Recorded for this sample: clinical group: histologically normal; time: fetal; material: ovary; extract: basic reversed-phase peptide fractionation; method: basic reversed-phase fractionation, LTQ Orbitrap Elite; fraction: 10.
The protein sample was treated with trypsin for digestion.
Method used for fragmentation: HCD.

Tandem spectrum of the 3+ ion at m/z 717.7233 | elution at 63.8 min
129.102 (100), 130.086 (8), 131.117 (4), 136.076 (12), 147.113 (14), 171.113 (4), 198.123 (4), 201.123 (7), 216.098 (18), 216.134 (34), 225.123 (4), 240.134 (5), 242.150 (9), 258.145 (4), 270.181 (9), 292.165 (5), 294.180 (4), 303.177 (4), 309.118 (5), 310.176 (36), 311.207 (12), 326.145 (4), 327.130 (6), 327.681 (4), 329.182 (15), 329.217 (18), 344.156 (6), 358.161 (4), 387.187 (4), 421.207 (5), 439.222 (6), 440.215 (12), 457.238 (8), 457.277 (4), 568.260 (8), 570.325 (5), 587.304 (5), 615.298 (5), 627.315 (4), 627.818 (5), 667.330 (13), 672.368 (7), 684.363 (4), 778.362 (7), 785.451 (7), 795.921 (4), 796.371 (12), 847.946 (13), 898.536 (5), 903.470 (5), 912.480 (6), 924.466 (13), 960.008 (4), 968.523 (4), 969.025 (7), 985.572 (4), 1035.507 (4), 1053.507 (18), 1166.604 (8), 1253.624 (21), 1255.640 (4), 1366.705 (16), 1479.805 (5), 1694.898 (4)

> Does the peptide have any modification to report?
No modifications to list.

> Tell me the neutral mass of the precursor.
2150.148 Da, i.e. (m/z − 1.00728) × 3.

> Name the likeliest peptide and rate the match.
SKLQSQLLSLEKEVEEYK [near certain, 99%]

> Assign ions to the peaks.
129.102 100 y1-H2O
130.086 8 y1-NH3
131.117 4 ?
136.076 12 imm(Y)
147.113 14 y1
171.113 4 ?
198.123 4 b2-H2O
201.123 7 int(LS)
216.098 18 int(QS)
216.134 34 b2
225.123 4 ?
240.134 5 int(EK-H2O)
242.150 9 int(LQ)
258.145 4 int(EK)
270.181 9 ?
292.165 5 y2-H2O
294.180 4 ?
303.177 4 ?
309.118 5 ?
310.176 36 y2
311.207 12 b3-H2O
326.145 4 int(QSQ-H2O)
327.130 6 ?
327.681 4 b6-H2O++
329.182 15 int(LQS)
329.217 18 b3
344.156 6 int(QSQ)
358.161 4 int(EVE)
387.187 4 int(EKE)
421.207 5 y3-H2O
439.222 6 y3
440.215 12 ?
457.238 8 int(LQSQ)
457.277 4 b4
568.260 8 y4
570.325 5 ?
587.304 5 ?
615.298 5 ?
627.315 4 y10++
627.818 5 y10++ M+1
667.330 13 y5
672.368 7 b6
684.363 4 ?
778.362 7 y6-H2O
785.451 7 b7
795.921 4 y13-NH3++
796.371 12 y6
847.946 13 y14++
898.536 5 b8
903.470 5 y15-NH3++
912.480 6 ?
924.466 13 y7
960.008 4 y16-NH3++
968.523 4 y16++
969.025 7 y16++ M+1
985.572 4 b9
1035.507 4 y8-H2O
1053.507 18 y8
1166.604 8 y9
1253.624 21 y10
1255.640 4 ?
1366.705 16 y11
1479.805 5 y12
1694.898 4 y14

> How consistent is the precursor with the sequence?
Theoretical m/z 717.7230; mass error +0.5 ppm.